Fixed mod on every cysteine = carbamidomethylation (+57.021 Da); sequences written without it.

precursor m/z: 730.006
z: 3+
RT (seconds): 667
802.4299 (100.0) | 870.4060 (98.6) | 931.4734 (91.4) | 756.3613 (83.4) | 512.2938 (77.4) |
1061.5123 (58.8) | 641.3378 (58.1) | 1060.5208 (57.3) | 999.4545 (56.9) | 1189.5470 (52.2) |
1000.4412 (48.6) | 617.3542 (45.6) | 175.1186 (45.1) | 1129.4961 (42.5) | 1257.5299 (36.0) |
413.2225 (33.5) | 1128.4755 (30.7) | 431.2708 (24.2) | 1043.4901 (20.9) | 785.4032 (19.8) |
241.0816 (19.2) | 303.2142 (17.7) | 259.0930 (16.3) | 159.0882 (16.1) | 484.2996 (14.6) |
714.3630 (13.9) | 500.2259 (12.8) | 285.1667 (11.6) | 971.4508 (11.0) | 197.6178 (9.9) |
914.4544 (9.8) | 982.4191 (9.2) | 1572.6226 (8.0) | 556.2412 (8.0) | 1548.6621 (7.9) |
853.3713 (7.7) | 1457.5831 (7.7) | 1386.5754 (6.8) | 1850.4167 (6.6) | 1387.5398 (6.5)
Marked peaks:
802.43  y6
870.41  b7
931.47  y7
756.36  b6
512.29  b4
641.34  b5
1060.52  y8
999.45  b8
1189.55  y9
617.35  y4
175.12  y1
1257.53  b10
413.22  b3
1128.48  b9
431.27  y3
1043.49  y8-17
785.40  y6-17
241.08  int(EE-18)
303.21  y2
259.09  int(EE)
484.30  a4
714.36  y5-17
500.23  b8^2+
285.17  b2
971.45  a8
914.45  y7-17
982.42  b8-17
556.24  b9-17^2+
853.37  b7-17
1386.58  b11
Proposed peptides:
1. RQQVEDNEEEEANWQKR: 0.99
Intensity explained: 84%
Source protein: Dihydroxy-acid dehydratase (SMACR_12831, A0A8S9A3T0)
Organism: Sordaria macrospora
Order not shown by the fragments: R1-Q2, A12-N13

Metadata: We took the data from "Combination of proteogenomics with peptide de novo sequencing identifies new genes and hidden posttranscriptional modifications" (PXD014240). Organism(s): Sordaria macrospora. Conditions of this sample: strain: R19027 (wild type); genotype: wild type; genome: PRJNA391581; material: mycelium; time: 7 days; medium: BMM liquid medium; method: trypsin digestion, pH 8. Protein digestion was performed with trypsin.